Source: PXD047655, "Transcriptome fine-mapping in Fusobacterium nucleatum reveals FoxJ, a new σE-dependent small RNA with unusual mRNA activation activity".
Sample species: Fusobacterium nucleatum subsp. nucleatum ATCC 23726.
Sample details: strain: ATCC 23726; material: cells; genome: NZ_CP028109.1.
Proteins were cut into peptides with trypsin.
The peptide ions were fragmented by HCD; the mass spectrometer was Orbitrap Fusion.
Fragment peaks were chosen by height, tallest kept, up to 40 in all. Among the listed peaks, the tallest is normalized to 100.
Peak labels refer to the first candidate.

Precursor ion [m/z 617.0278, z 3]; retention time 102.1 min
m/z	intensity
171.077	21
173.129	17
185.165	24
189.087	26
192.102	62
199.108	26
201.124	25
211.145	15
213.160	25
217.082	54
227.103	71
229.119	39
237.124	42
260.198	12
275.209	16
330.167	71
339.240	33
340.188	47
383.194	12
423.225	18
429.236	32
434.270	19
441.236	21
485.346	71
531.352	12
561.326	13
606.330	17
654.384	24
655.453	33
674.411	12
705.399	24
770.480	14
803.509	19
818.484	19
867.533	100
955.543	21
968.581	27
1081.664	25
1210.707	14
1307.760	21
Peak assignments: 185.165 = int LV-CO, 189.087 = a(2), 199.108 = int TP, 201.124 = int DL-CO, 211.145 = int IP, 213.160 = int LV, 217.082 = b(2), 227.103 = int PE, 229.119 = int DL, 275.209 = y(2), 330.167 = b(3), 339.240 = int PLK, 340.188 = int IPE, 383.194 = int PDGL, 429.236 = b(4), 434.270 = y(8)²⁺, 441.236 = int PELT, 485.346 = y(4), 654.384 = y(12)²⁺, 655.453 = y(6), 770.480 = y(7), 867.533 = y(8), 968.581 = y(9), 1081.664 = y(10), 1210.707 = y(11), 1307.760 = y(12)
Suggested sequence: TDLVIPELTPDGLPLKK (0.99)
Chemical formula: C85H145N19O26 | Mass error: +0.4 ppm | Backbone bonds with an ion: 12 of 16 | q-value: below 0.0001 | Protein: Leucine-rich repeat domain-containing protein (HMPREF0397_0753, D5RC18) | Protein positions: 35-51 | Taxon: Fusobacterium nucleatum | Observed mass: 1848.062 Da | Order not fixed by the main ion series: T1-D2, G12-L13, P14-L15
Likely also present: YTSLDSNLHIVSQMLK, 3+, precursor 616.99. Ions: 260.198 = y(2), 606.330 = y(5), 705.399 = y(6), 818.484 = y(7), 955.543 = y(8)